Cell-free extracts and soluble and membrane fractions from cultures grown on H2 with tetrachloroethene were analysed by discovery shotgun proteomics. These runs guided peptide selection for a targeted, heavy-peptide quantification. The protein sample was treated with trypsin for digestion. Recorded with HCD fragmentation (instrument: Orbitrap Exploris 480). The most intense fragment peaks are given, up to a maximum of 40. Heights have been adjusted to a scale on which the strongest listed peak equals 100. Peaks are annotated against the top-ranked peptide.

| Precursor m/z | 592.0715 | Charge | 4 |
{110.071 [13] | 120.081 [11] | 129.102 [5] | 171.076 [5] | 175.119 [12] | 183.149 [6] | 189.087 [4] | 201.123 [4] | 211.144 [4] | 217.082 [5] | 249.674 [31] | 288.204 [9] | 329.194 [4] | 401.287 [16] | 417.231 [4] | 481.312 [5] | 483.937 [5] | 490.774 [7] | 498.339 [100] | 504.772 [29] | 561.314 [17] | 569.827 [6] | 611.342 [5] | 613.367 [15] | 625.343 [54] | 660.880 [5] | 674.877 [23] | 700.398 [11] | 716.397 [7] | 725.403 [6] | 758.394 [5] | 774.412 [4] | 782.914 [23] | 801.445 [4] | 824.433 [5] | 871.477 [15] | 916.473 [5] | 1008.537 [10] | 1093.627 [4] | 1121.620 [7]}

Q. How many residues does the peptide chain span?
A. 21 residues long.

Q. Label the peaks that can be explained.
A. 175.119 [y(1) +R]; 288.204 [y(2) +L]; 401.287 [y(3) +L]; 498.339 [y(4) +P]; 249.674 [y(4)++]; 613.367 [y(5) +D]; 700.398 [y(6) +S]; 801.445 [y(7) +T]; 916.473 [y(8) +D]; 329.194 [b(3) +TAR]; 758.394 [b(7)]; 871.477 [b(8) +L]; 1008.537 [b(9) +H]; 504.772 [b(9)++]; 1121.620 [b(10) +I]; 561.314 [b(10)++]; 625.343 [b(11)++ +Q]; 417.231 [b(11)+++]; 674.877 [b(12)++ +V]; 725.403 [b(13)++ +T]; 483.937 [b(13)+++]; 782.914 [b(14)++ +D]; 481.312 [y(4)-NH3]; 716.397 [b(13)-H2O++]; 824.433 [b(15)-H2O++]; 1093.627 [a(10)]; 171.076 [internal-TS-H2O]; 183.149 [internal-PL-CO]; 189.087 [internal-TS]; 201.123 [internal-VT]; 211.144 [internal-PL]; 217.082 [internal-TD]; 110.071 [imm(H)]; 120.081 [imm(F)]

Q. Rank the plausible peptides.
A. TARPGQFLHIQVTDTSDPLLR
Match confidence: 0.99
Runners-up: none

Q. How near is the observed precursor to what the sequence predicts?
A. Using the theoretical m/z of 592.0710, one obtains an error of +0.8 ppm.